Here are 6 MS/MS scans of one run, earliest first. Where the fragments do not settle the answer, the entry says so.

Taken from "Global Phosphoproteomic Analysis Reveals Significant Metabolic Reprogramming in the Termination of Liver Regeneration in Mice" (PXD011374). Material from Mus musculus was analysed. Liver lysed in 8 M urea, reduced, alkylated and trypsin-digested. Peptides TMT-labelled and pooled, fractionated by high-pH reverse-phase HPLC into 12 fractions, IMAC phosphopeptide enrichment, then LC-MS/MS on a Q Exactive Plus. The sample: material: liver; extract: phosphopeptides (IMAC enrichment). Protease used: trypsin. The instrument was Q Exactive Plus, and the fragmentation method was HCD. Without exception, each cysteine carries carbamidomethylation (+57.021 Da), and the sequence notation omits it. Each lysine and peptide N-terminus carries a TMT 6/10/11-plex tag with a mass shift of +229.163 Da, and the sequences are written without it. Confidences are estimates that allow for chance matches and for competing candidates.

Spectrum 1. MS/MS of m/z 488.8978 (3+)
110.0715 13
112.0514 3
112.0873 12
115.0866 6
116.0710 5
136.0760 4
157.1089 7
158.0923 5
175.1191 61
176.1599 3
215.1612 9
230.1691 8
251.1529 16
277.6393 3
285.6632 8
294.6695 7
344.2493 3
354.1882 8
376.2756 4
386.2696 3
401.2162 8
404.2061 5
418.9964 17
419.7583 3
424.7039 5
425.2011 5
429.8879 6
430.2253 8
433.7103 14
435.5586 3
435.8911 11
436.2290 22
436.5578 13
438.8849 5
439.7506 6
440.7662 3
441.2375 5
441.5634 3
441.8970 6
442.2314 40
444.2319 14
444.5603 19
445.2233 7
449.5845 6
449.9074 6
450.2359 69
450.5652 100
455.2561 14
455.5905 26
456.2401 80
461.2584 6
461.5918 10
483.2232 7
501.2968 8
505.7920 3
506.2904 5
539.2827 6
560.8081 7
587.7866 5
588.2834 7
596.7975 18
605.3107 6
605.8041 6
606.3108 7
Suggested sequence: RDS(+79.97)TSYRDR
Conf.: 55%
Competing matches: RDSTS(+79.97)YRDR 25%; RDST(+79.97)SYRDR 15%
Too few site-determining ions to place the modification firmly.
Organism: Mus musculus
Assigned peaks under the best match:
112.0873,Imm-R-NH3
136.0760,Imm-Y
157.1089,y1-H2O
158.0923,y1-NH3
175.1191,y1
230.1691,intact tag
251.1529,b2++
285.6632,b3-H3PO4++
386.2696,b1
433.7103,y7-H3PO4++
456.2401,precursor-H3PO4+++
483.2232,precursor-NH3+++
501.2968,b2
539.2827,b7-H3PO4++
588.2834,b7++
596.7975,b8-H3PO4++

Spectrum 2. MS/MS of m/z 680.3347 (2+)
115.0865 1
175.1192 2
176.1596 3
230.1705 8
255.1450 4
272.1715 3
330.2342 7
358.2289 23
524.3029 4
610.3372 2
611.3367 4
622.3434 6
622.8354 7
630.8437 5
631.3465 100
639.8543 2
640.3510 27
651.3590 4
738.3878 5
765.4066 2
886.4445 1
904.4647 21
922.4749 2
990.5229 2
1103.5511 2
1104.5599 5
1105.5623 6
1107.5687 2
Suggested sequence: QPS(+79.97)SPGPQPR
Conf.: 90%
Competing matches: QPSS(+79.97)PGPQPR 5%
Too few site-determining ions to place the modification firmly.
Precursor error: +0.1 ppm; Organism: Mus musculus
Assigned peaks under the best match:
175.1192,y1
230.1705,intact tag
255.1450,y2-NH3
272.1715,y2
330.2342,a1
358.2289,b1
524.3029,b3-H3PO4
611.3367,b4-H3PO4
631.3465,precursor-H3PO4++
651.3590,y6
738.3878,y7
765.4066,b6-H3PO4
904.4647,y9-H3PO4
990.5229,b8-H3PO4

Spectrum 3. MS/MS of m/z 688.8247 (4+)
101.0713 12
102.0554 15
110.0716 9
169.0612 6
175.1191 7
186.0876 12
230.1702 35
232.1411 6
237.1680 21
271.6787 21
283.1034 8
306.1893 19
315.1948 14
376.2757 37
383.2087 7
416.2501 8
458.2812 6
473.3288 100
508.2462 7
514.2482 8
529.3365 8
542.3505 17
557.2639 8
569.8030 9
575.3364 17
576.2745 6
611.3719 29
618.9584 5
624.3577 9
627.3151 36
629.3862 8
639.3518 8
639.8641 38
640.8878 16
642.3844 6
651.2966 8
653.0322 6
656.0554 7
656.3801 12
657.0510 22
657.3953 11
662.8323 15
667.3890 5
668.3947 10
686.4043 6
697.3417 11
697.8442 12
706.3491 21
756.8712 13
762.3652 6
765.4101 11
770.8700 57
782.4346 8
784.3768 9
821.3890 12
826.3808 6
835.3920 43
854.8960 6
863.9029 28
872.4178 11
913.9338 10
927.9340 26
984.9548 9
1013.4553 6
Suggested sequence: WLHSGRGDDASEEGQNGSS(+79.97)PK
Conf.: 99%
Precursor error: +1.5 ppm; Organism: Mus musculus
Assigned peaks:
101.0713,Imm-Q
102.0554,Imm-E
110.0716,Imm-H
186.0876,internal-GQ
230.1702,intact tag
237.1680,y2++
271.6787,y3-H3PO4++
315.1948,y4-H3PO4++
376.2757,y1
416.2501,b1
473.3288,y2
514.2482,b12+++
529.3365,b2
542.3505,y3-H3PO4
557.2639,b13+++
569.8030,b8++
576.2745,b14+++
618.9584,b15+++
627.3151,b9++
629.3862,y4-H3PO4
662.8323,b10++
686.4043,y5-H3PO4
697.3417,b11-H2O++
697.8442,b11-H2O++ isotope
706.3491,b11++
762.3652,b12-NH3++
770.8700,b12++
784.3768,y5
826.3808,b13-H2O++
835.3920,b13++
854.8960,b14-H2O++
863.9029,b14++
927.9340,b15++
984.9548,b16++
1013.4553,b17++

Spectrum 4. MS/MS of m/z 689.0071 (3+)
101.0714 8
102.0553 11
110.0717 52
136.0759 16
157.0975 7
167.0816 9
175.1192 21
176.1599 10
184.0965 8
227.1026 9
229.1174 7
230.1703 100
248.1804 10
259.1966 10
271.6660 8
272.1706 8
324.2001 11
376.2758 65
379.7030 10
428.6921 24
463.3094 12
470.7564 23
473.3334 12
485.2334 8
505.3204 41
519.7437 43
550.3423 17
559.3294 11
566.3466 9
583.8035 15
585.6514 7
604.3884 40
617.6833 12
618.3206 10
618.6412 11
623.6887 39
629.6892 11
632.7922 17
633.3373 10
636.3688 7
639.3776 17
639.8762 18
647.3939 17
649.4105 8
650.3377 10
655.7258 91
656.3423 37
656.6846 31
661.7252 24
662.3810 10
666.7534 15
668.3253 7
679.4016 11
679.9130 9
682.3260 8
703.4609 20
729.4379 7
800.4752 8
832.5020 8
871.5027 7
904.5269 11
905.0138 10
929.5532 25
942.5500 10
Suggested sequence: RSS(+79.97)SELS(+79.97)PEVVEK
Conf.: 50%
Competing matches: RS(+79.97)SSELS(+79.97)PEVVEK 40%; RSSS(+79.97)ELS(+79.97)PEVVEK 10%
Too few site-determining ions to place the modification firmly.
Organism: Mus musculus
Assigned peaks under the best match:
102.0553,Imm-E
230.1703,intact tag
271.6660,b3-H3PO4++
376.2758,y1
379.7030,b5-H3PO4++
428.6921,b5++
485.2334,b6++
505.3204,y2
519.7437,b7-H3PO4++
604.3884,y3
632.7922,b9-H3PO4++
656.3423,precursor-H3PO4+++
682.3260,b10-H3PO4++
703.4609,y4
832.5020,y5
929.5532,y6

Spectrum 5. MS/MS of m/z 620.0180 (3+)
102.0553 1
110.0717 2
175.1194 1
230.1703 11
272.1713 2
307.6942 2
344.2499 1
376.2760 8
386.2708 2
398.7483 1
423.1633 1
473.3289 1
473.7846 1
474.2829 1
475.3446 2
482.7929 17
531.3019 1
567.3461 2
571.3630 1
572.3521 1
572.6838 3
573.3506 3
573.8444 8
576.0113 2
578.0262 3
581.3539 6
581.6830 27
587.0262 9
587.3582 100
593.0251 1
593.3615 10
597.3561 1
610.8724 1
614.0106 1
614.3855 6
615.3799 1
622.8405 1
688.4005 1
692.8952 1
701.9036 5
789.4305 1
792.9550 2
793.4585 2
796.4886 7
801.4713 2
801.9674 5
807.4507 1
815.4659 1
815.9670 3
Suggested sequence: RIDIS(+79.97)PSTFRK
Conf.: 90%
Precursor error: +2.3 ppm; Organism: Mus musculus
Assigned peaks:
230.1703,intact tag
307.6942,b3++
376.2760,y1
386.2708,b1
398.7483,b5-H3PO4++
473.7846,y6-H2O++
474.2829,y6-NH3++
482.7929,y6++
573.8444,y8-H3PO4++
587.3582,precursor-H3PO4+++
597.3561,b3-NH3
614.0106,precursor-H2O+++
614.3855,b3
622.8405,y8++
692.8952,b10-H3PO4++
796.4886,b5-H3PO4

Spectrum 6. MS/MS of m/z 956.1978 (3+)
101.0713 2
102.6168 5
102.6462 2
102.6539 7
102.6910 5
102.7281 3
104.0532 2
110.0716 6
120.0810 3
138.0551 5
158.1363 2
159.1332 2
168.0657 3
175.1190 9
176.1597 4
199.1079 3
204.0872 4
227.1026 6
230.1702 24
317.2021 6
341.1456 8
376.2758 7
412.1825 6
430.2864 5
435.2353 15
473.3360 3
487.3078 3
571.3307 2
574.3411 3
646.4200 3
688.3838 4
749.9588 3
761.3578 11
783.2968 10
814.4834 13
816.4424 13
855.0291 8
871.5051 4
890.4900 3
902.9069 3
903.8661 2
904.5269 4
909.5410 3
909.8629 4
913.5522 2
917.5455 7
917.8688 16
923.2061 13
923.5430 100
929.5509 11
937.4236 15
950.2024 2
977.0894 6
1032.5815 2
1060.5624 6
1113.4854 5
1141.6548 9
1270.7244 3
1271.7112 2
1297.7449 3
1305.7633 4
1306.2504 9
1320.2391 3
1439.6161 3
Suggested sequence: SIGSNQPFPIKPLSES(+79.97)KNR
Conf.: 50%
Competing matches: SIGSNQPFPIKPLS(+79.97)ESKNR 45%
Too few site-determining ions to place the modification firmly.
Organism: Mus musculus
Assigned peaks under the best match:
101.0713,Imm-Q
120.0810,Imm-F
175.1190,y1
230.1702,intact tag
317.2021,b1
430.2864,b2
487.3078,b3
571.3307,y8-H3PO4++
574.3411,b4
646.4200,y3
688.3838,b5
749.9588,y9-H3PO4++
814.4834,b11++
816.4424,b6
855.0291,y11-H3PO4++
923.5430,precursor-H3PO4+++
950.2024,precursor-H2O+++
977.0894,y13-H3PO4++
1060.5624,b8
1141.6548,y8-H3PO4
1297.7449,b18-H3PO4++